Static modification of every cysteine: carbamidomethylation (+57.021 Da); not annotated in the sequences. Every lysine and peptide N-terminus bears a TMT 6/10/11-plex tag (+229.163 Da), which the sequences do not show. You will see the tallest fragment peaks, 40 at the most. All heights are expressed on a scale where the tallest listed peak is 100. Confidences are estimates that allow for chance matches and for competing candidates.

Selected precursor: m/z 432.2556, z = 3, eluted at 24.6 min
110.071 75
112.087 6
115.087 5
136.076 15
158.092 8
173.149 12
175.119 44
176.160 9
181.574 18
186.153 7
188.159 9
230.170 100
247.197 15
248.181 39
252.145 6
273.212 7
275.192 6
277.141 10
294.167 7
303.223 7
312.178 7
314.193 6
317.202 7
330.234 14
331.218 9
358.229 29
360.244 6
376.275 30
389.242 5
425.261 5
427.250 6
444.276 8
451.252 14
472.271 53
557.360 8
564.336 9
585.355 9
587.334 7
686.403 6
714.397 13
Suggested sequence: QNLEIHRR (0.99)
Mods: only the fixed ones
Formula: C52[13C]4H96N19[15N]O15
Intensity explained: 64%
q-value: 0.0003
Protein match: RNA-binding protein 10 (Rbm10, Q99KG3)
Neutral mass: 1293.745 Da
Labelled peaks: imm. H at 110.071, imm. R-NH3 at 112.087, y(1)-NH3 at 158.092, y(1) at 175.119, tag ion at 230.170, int. HR at 294.167, y(2)-NH3 at 314.193, a(1) at 330.234, y(2) at 331.218, b(1) at 358.229, a(2) at 444.276, y(3)-NH3 at 451.252, b(2) at 472.271, a(3) at 557.360, y(4)-NH3 at 564.336, b(3) at 585.355, a(4) at 686.403, b(4) at 714.397

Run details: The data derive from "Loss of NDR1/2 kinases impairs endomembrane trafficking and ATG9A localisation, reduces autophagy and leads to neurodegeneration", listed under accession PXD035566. Origin (species): Mus musculus. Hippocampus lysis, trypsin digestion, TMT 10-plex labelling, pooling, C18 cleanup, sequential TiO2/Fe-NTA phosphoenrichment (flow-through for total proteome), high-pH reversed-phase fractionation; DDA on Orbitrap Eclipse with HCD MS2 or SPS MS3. Conditions of this sample: strain: C57BL/6J background; material: hippocampus; time: postnatal day 20; extract: total proteome (phospho-enrichment flow-through), high-pH reversed-phase fraction; tmt mix: 5 control and 5 Ndr1/2 double knockout hippocampi; fraction: high-pH fraction 4. Enzymatic digestion was performed using trypsin. Acquisition details: instrument Orbitrap Eclipse, fragmentation HCD.